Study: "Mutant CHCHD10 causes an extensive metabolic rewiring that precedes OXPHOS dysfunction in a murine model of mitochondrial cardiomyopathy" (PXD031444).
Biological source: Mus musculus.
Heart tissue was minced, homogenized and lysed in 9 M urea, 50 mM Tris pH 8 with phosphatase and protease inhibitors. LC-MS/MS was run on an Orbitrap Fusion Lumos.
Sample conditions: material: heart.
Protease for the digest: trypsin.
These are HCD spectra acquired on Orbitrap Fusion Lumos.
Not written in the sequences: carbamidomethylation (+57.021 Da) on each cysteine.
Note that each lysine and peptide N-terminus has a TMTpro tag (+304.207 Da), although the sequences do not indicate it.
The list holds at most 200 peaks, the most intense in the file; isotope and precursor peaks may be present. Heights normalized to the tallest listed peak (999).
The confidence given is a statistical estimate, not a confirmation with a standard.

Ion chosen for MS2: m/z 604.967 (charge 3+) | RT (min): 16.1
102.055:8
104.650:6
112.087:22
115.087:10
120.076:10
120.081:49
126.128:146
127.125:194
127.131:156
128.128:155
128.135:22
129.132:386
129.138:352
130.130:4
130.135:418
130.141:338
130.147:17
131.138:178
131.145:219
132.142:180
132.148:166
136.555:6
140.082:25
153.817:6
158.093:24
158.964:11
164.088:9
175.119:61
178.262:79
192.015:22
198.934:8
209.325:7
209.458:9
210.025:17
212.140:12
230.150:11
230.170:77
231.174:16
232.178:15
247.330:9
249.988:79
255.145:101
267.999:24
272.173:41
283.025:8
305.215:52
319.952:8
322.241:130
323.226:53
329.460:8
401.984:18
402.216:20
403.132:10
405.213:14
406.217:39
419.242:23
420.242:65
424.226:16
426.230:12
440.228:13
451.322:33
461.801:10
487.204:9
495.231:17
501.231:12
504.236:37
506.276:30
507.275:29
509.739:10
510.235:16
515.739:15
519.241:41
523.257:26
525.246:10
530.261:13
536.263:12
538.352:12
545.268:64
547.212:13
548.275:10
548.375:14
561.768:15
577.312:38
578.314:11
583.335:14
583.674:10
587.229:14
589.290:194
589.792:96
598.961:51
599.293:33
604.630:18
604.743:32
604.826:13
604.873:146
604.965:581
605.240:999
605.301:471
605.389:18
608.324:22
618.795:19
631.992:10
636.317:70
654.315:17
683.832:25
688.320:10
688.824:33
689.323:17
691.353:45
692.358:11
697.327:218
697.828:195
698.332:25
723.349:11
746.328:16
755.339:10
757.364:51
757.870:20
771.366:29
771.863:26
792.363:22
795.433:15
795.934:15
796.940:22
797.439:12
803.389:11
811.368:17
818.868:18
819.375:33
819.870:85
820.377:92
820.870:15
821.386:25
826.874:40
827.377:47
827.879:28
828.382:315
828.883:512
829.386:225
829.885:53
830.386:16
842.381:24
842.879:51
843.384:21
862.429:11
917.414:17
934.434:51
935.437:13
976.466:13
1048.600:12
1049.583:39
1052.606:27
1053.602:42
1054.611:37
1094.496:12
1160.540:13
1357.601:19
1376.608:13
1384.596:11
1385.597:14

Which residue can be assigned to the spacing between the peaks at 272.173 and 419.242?
The gap is 147.069, which matches phenylalanine (F), residue mass 147.068.

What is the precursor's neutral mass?
That works out to 1811.879 Da: (m/z − 1.00728) × 3.

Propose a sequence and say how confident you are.
DSESRNENASFPR, confident, 99%

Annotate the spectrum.
p^3 = 604.97, p^3 M+1 = 605.30, reporter = 130.14, reporter = 129.13, reporter = 129.14, reporter = 130.14, reporter = 131.15, y12^2 = 697.33, y12^2 M+1 = 697.83, y10^2 = 589.29, reporter = 127.13, reporter = 132.14, reporter = 131.14, reporter = 132.15, reporter = 127.13, reporter = 128.13, reporter = 126.13, y2-NH3 = 255.15, y10^2 M+1 = 589.79, b3 = 636.32, b1 = 420.24, y1 = 175.12, whole tag = 305.22, y8 = 934.43, p-H2O^3 = 598.96, Imm-F = 120.08, y6 = 691.35, y2 = 272.17, y5 = 577.31, p-H2O^3 M+1 = 599.29, b10-H2O^2 = 688.82, y4 = 506.28, b11^2 = 771.37, b11^2 M+1 = 771.86, y12^2 M+2 = 698.33, y1-NH3 = 158.09, y3 = 419.24, Imm-R-NH3 = 112.09, reporter = 128.14, a3 = 608.32, y3-NH3 = 402.22, b8^2 = 618.80, b9^2 = 654.32, reporter = 130.15, b12-NH3^2 = 811.37, b10-H2O^2 M+1 = 689.32, y8-NH3 = 917.41, b7^2 = 561.77, y8 M+1 = 935.44, b6-NH3 = 976.47, b5^2 = 440.23, y12-NH3 = 1376.61, y10-NH3 = 1160.54, y5 M+1 = 578.31, b5-NH3 = 862.43, y6 M+1 = 692.36, b4 = 723.35, y12-H2O^2 = 688.32, Imm-E = 102.06, reporter = 130.13

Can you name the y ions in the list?
y1, y2, y3, y4, y5, y6, y8, y10 and y12.